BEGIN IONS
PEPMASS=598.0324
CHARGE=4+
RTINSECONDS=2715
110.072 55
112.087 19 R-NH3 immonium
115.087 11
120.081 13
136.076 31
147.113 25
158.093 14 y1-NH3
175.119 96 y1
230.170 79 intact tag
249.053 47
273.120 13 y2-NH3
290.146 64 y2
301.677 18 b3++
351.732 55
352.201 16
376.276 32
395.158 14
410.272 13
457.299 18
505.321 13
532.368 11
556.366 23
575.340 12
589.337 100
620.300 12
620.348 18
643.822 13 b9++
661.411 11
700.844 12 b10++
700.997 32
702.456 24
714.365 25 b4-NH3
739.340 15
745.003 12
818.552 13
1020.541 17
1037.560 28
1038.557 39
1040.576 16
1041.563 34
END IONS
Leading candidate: [TMT6plex]-ESREPWSGQNAGQDRGDDR [0.90]
Mods: a TMT 6/10/11-plex tag on the N-terminus
Formula: C93[13C]4H150N33[15N]O37
Theoretical neutral mass: 2388.1006 Da
Precursor mass error: -0.0 ppm
Residues whose order the peaks leave open: E1-R3, E4-Q9, A11-D17

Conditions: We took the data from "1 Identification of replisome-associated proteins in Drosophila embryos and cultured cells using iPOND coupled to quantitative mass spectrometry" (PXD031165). The sample under study is from Drosophila melanogaster. Sample details: extract: iPOND streptavidin pull-down of EdU-labelled nascent chromatin; multiplexed conditions: EdU pulse and thymidine chase replicates. For digestion, trypsin was used. Precursor fragmentation: HCD.